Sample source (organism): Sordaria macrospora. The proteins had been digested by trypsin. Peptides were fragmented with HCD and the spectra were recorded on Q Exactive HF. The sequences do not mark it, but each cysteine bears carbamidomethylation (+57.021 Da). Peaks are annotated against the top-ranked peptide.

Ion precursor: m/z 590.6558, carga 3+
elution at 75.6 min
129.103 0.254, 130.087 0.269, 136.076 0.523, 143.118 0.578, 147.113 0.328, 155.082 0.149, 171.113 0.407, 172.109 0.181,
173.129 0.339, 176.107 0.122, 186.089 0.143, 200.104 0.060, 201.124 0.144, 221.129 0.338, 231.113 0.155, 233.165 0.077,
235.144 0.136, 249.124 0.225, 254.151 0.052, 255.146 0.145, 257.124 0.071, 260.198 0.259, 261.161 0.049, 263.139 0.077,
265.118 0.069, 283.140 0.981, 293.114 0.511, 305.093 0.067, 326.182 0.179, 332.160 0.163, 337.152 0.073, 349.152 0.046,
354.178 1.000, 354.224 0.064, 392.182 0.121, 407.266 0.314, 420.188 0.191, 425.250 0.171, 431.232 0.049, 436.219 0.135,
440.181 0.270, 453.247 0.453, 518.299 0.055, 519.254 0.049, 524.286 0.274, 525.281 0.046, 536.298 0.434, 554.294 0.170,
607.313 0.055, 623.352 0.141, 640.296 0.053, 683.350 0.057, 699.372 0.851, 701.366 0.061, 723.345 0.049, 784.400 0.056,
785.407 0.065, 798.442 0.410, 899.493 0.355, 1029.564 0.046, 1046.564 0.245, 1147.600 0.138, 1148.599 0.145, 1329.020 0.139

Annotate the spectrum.
147.113 [y1] | 260.198 [y2] | 407.266 [y3] | 699.372 [y5] | 798.442 [y6] | 899.493 [y7] | 1046.564 [y8] | 1147.600 [y9] | 171.113 [b2] | 453.247 [b5] | 524.286 [b6] | 623.352 [b7] | 129.103 [y1-18] | 130.087 [y1-17] | 518.299 [y4-18] | 436.219 [b5-17] | 143.118 [a2] | 425.250 [a5] | 155.082 [PG internal] | 172.109 [QA-28 internal] | 173.129 [VT-28 internal] | 186.089 [GQ internal] | 200.104 [QA internal] | 201.124 [VT internal] | 221.129 [TF-28 internal] | 231.113 [TF-18 internal] | 233.165 [FL-28 internal] | 235.144 [VY-28 internal] | 249.124 [TF internal] | 257.124 [GQA internal] | 261.161 [FL internal] | 263.139 [VY internal] | 265.118 [YE-28 internal] | 283.140 [PGQ internal] | 293.114 [YE internal] | 354.178 [APGQ internal] | 392.182 [VYE internal] | 440.181 [YEF internal] | 554.294 [PGQAVT internal] | 136.076 [immonium Y] | 1148.599 [y9 13C]

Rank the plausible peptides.
VAPGQAVTFTVYEFLK, probability 0.99

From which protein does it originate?
Succinate-fumarate transporter (SMACR_08829, A0A8S8ZHU6), residues 291 to 306.

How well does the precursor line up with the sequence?
Calc. m/z 590.6539, error +3.2 ppm.

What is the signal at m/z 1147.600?
Ion y9 is the peak at m/z 1147.600: the last 9 residues (TFTVYEFLK), charge 1+.

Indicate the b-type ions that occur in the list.
b2, b5, b6 and b7.